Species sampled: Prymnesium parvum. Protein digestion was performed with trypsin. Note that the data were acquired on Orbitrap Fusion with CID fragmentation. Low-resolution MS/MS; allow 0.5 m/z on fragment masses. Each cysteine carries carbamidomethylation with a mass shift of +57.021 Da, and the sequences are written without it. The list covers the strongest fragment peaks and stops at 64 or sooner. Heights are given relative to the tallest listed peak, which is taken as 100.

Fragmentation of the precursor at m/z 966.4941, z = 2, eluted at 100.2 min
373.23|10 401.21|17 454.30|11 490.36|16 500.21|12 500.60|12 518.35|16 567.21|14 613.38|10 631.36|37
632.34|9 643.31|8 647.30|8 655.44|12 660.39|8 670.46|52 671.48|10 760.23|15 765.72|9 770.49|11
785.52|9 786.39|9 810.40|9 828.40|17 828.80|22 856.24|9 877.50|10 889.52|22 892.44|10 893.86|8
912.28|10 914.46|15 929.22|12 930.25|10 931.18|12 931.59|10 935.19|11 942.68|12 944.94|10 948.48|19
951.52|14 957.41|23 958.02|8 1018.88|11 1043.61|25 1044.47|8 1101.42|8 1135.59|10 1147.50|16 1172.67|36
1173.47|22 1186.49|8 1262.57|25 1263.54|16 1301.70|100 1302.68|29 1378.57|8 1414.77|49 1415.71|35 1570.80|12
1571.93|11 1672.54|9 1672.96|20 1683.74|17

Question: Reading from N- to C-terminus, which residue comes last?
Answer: Lysine, K.

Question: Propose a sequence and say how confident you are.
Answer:
1) TM[Oxidation]LGVIEEEEDPSLLIK | secure, 99%

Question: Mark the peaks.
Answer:
373.23 y3
401.21 b4-H2O
490.36 a5
500.21 b5-H2O
518.35 b5
613.38 b6-H2O
631.36 b6
632.34 b6 M+1
670.46 y6
671.48 y6 M+1
785.52 y7
889.52 b8
914.46 y8
957.41 parent-H2O 2+
1043.61 y9
1044.47 y9 M+1
1147.50 b10
1172.67 y10
1262.57 b11
1263.54 b11 M+1
1301.70 y11
1302.68 y11 M+1
1414.77 y12
1415.71 y12 M+1
1570.80 y14
1571.93 y14 M+1
1672.96 b15

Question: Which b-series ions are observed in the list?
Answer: b5, b6, b8, b10, b11 and b15.

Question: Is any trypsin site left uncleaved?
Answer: No, none.

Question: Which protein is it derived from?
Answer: Translation initiation factor IF-2, chloroplastic (AB1Y20_008484, A0AB34IRM9), residues 268 to 284.